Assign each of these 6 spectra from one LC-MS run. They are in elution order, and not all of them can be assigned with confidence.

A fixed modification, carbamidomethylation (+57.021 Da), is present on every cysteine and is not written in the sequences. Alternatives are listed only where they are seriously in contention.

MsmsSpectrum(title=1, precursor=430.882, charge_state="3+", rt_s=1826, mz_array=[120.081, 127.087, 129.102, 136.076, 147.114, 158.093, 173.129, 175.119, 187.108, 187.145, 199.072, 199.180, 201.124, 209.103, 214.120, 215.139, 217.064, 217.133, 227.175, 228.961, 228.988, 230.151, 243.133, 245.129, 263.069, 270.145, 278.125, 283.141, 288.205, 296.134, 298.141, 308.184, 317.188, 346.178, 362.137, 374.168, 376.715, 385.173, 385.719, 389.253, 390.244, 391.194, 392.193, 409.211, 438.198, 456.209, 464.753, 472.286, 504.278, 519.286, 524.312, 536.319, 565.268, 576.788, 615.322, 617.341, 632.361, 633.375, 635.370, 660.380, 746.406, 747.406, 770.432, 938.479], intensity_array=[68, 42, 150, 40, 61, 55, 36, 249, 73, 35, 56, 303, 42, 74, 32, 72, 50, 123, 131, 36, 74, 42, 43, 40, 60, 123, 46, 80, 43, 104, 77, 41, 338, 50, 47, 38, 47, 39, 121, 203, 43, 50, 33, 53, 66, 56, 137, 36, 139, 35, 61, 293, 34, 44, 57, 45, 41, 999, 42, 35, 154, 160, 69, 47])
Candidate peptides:
1) M[Oxidation]DVSAHPFTIR as its M+1 isotope: very strong, 99%
Modifications: oxidation on M1
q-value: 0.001
Matched peaks: imm(F) 120.081; y_1-NH3 158.093; y_1 175.119; int. VS 187.108; int. TI-CO 187.145; b_2-CH4SO 199.072; int. AH 209.103; int. TI 215.139; int. PF-CO 217.133; int. PF 245.129; b_2 263.069; int. SAH-H2O 278.125; y_2 288.205; int. SAH 296.134; b_3-CH4SO 298.141; y_5-H2O++ 308.184; y_5++ 317.188; int. PFT 346.178; b_3 362.137; y_6-H2O++ 376.715; b_4-CH4SO 385.173; y_6++ 385.719; y_3 389.253; b_5-CH4SO 456.209; y_8++ 464.753; y_4-NH3 519.286; y_4 536.319; y_5 633.375; y_6 770.432

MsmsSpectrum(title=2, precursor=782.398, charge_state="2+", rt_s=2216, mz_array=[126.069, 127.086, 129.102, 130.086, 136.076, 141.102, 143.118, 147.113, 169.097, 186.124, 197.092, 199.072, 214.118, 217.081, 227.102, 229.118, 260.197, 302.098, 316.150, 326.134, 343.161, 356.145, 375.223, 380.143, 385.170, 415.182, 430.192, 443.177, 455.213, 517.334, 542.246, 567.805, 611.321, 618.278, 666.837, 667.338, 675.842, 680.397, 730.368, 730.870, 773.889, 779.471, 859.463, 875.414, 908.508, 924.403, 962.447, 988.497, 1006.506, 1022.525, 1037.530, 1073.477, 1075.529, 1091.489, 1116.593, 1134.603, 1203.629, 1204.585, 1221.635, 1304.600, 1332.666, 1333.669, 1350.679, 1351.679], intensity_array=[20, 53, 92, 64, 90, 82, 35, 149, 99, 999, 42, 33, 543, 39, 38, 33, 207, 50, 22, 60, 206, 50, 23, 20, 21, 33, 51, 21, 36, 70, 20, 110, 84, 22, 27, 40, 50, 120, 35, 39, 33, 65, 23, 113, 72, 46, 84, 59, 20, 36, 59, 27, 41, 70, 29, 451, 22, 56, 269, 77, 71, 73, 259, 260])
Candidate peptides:
1) NVESPEEVYK[Methyl]DIK: strong, 85%
Modifications: methylation on K10
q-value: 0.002
Matched peaks: y_1-H2O 129.102; y_1-NH3 130.086; imm(Y) 136.076; y_1 147.113; a_2 186.124; b_2-NH3 197.092; int. ES-H2O 199.072; b_2 214.118; int. ES 217.081; int. PE 227.102; int. VE 229.118; y_2 260.197; int. VES 316.150; b_3-NH3 326.134; b_3 343.161; int. PEE 356.145; y_3 375.223; b_4 430.192; int. ESPE 443.177; int. PEEV 455.213; y_4 517.334; y_9++ 567.805; y_10++ 611.321; int. PEEVY 618.278; y_11-H2O++ 666.837; y_11-H2O++ M+1 667.338; y_11++ 675.842; y_5 680.397; prec-NH3++ 773.889; y_6 779.471; y_7 908.508; y_9-H2O 1116.593; y_9 1134.603; y_10-H2O 1203.629; y_10 1221.635; b_11 1304.600; y_11-H2O 1332.666; y_11-H2O M+1 1333.669; y_11 1350.679; y_11 M+1 1351.679

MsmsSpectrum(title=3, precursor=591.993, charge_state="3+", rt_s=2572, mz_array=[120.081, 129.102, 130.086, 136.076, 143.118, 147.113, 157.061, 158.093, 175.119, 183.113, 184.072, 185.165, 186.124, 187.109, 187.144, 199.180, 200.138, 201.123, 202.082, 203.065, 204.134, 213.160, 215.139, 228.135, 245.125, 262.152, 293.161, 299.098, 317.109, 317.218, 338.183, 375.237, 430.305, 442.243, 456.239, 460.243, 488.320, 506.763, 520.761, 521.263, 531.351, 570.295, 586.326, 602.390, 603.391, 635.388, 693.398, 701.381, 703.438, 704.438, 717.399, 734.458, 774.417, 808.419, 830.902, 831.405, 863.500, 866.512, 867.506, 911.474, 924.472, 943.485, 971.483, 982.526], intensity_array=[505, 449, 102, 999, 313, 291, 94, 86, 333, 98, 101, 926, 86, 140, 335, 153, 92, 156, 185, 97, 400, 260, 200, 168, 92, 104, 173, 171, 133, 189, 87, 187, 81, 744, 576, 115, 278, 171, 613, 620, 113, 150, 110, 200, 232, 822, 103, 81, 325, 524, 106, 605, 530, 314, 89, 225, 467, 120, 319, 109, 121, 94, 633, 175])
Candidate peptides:
1) LNAK[Methyl]FEGHEVFLLSR: moderate, 65%
2) LNAKFE[Methyl]GHEVFLLSR: very weak, 20%
The fragments leave the site open.
Matched peaks, assuming the first: imm(F) 120.081; y_1-NH3 158.093; y_1 175.119; a_2 200.138; b_2 228.135; y_2-NH3 245.125; y_2 262.152; y_3 375.237; b_8++ 456.239; y_4 488.320; b_9++ 520.761; b_9++ M+1 521.263; b_10++ 570.295; prec-NH3+++ 586.326; y_5 635.388; b_6 717.399; y_6 734.458; b_7 774.417; y_7 863.500; b_8 911.474

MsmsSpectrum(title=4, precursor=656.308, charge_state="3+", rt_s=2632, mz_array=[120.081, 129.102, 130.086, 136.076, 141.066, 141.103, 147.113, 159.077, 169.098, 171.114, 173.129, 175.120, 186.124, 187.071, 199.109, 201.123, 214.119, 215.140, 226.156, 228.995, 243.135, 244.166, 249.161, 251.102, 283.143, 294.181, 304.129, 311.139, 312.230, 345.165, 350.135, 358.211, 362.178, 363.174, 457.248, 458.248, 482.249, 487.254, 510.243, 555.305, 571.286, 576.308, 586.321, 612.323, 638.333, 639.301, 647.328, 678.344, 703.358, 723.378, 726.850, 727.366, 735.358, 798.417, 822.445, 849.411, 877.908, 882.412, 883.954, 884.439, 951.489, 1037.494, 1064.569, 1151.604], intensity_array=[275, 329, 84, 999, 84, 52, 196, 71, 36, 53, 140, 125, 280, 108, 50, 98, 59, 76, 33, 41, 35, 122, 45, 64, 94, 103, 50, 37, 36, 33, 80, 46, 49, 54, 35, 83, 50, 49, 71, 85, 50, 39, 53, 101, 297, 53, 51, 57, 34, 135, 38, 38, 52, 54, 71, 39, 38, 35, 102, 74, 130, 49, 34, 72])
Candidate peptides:
1) ADYFNGM[Oxidation]SIEVHVENPK as its M+1 isotope: very strong, 99%
Modifications: oxidation on M7
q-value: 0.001
Matched peaks: imm(F) 120.081; y_1-H2O 129.102; y_1-NH3 130.086; imm(Y) 136.076; y_1 147.113; a_2 159.077; int. SI-CO 173.129; b_2 187.071; int. SI 201.123; int. IE-CO 215.140; y_2-H2O 226.156; int. IE 243.135; y_2 244.166; int. YF-CO 283.143; int. YF 311.139; b_3 350.135; y_3 358.211; y_4 487.254; y_10++ 576.308; y_5 586.321; y_12++ 678.344; y_13-CH4SO++ 703.358; y_6 723.378; y_13-NH3++ 726.850; y_13++ 735.358; y_7 822.445; y_8 951.489; y_9 1064.569; y_10 1151.604

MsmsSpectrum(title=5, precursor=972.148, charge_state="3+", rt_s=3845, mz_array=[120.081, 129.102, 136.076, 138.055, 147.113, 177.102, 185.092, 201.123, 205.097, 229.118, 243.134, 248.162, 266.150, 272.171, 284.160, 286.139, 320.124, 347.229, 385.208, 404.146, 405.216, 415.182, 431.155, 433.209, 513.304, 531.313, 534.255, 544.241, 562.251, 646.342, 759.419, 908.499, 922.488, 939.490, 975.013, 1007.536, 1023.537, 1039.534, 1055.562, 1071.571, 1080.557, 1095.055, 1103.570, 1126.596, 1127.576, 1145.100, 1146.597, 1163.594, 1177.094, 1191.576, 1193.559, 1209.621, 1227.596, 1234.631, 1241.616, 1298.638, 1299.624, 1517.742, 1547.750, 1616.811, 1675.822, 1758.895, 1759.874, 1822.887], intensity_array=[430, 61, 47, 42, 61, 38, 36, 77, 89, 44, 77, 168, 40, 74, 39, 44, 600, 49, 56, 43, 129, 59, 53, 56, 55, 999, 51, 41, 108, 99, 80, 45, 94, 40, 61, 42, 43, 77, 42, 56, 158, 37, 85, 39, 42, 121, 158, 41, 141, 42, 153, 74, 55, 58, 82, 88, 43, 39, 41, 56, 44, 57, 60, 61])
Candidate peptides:
1) FGDLEFQEARPGGLVAMGTYLDPSITK as its M+2 isotope: strong, 90%
Modifications: none
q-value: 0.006
Matched peaks: imm(F) 120.081; y_1-H2O 129.102; imm(Y) 136.076; y_1 147.113; a_2 177.102; b_2 205.097; y_2 248.162; int. GDL 286.139; b_3 320.124; a_4 405.216; int. GDLE 415.182; b_4 433.209; a_5 534.255; b_5-H2O 544.241; b_5 562.251; b_10 1193.559; b_14 1517.742; b_15 1616.811

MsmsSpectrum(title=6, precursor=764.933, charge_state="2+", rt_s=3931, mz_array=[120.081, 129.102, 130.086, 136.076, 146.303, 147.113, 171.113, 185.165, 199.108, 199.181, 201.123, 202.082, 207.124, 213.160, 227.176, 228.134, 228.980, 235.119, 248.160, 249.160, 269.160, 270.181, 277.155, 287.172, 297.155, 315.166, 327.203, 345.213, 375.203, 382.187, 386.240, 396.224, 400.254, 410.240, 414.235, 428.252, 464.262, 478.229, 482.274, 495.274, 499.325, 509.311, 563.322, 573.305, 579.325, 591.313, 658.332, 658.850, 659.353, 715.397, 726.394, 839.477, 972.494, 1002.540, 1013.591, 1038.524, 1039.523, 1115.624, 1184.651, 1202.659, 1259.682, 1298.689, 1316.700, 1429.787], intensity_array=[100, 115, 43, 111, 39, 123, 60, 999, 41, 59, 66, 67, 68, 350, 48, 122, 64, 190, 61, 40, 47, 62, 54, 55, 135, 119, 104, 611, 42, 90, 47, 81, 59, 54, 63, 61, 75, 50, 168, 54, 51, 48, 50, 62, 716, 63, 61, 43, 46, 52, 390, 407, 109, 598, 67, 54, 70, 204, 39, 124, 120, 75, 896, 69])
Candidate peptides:
1) VLGGSLYLFPHPTK: very strong, 99%
Modifications: none
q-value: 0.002
Matched peaks: imm(F) 120.081; y_1-H2O 129.102; y_1-NH3 130.086; imm(Y) 136.076; y_1 147.113; int. LG 171.113; a_2 185.165; int. PT 199.108; int. SL 201.123; int. GGS 202.082; int. PH-CO 207.124; b_2 213.160; int. LGG 228.134; int. PH 235.119; y_2 248.160; int. LY-CO 249.160; b_3 270.181; int. LY 277.155; int. LGGS 315.166; b_4 327.203; y_3 345.213; int. FPH 382.187; a_5 386.240; b_5-H2O 396.224; b_5 414.235; y_4-H2O 464.262; y_4 482.274; int. LFPH 495.274; b_6-H2O 509.311; y_5 579.325; y_12++ 658.850; y_12++ M+1 659.353; y_13++ 715.397; y_6 726.394; y_7 839.477; y_8 1002.540; y_9 1115.624; b_11 1184.651; y_10 1202.659; y_11 1259.682; y_12-H2O 1298.689; y_12 1316.700; y_13 1429.787

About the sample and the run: Conditions of this sample: organism: Metallosphaera javensis and Candidatus Micrarchaeota ARM-1; material: whole cells; treatment: co-culture with symbiont ARM-1. The digesting enzyme was trypsin. The measurements used Orbitrap Exploris 480 as the mass spectrometer and HCD for fragmentation.